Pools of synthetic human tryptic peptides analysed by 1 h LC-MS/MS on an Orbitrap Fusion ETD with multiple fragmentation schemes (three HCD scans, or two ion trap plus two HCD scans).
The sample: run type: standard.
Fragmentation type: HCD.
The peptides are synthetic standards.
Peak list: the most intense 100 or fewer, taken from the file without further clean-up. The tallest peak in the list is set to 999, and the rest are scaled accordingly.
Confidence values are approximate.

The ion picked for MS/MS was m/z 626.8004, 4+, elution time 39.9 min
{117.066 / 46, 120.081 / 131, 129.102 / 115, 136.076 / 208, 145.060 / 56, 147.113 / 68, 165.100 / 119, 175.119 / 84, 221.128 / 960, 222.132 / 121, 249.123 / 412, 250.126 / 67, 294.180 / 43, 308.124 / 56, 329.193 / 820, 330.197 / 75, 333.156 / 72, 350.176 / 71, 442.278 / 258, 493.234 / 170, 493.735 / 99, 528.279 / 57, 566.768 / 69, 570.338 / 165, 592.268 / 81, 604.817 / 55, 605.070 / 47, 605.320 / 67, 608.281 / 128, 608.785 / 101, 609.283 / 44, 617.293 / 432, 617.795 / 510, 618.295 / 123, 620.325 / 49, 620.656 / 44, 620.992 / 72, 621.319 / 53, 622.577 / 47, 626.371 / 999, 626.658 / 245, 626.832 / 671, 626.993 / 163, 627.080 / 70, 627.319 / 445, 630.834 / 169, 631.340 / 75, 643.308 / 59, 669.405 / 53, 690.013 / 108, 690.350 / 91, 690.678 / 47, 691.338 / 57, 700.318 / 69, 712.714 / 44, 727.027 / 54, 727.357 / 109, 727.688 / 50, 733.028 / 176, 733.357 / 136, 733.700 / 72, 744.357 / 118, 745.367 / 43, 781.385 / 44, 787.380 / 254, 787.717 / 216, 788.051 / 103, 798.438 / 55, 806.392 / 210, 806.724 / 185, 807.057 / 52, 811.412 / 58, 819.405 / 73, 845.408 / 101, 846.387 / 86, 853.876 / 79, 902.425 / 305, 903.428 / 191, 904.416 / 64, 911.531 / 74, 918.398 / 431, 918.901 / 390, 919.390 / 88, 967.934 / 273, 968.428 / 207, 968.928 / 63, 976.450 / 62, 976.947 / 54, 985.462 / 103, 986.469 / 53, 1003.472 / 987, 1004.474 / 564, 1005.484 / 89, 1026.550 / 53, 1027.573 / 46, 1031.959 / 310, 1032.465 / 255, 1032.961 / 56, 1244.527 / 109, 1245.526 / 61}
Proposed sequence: SGYESAC(+57.02)KDFVPHDLEVQIPGR, 0.99
Calculated monoisotopic mass: 2503.1802 Da | Intensity explained: 39% | Cleavages seen: 14 of 21 | Neutral mass: 2503.172 Da
Peak assignments: 175.119 y1, 329.193 y3, 165.100 y3++, 442.278 y4, 570.338 y5, 669.405 y6, 798.438 y7, 911.531 y8, 1026.550 y9, 630.834 y11++, 811.412 y14++, 690.013 y18+++, 733.028 y19+++, 787.380 y20+++, 806.392 y21+++, 145.060 b2, 308.124 b3, 1244.527 b11, 853.876 b15++, 918.398 b16++, 967.934 b17++, 1031.959 b18++, 117.066 a2, 592.268 int PHDLE, 691.338 int PHDLEV, 120.081 imm F, 136.076 imm Y, 330.197 y3 isotope, 631.340 y11++ isotope, 690.350 y18+++ isotope, 733.357 y19+++ isotope, 787.717 y20+++ isotope, 788.051 y20+++ 2nd isotope, 806.724 y21+++ isotope, 807.057 y21+++ 2nd isotope, 918.901 b16++ isotope, 968.428 b17++ isotope, 968.928 b17++ 2nd isotope, 1032.465 b18++ isotope, 1032.961 b18++ 2nd isotope, 1245.526 b11 isotope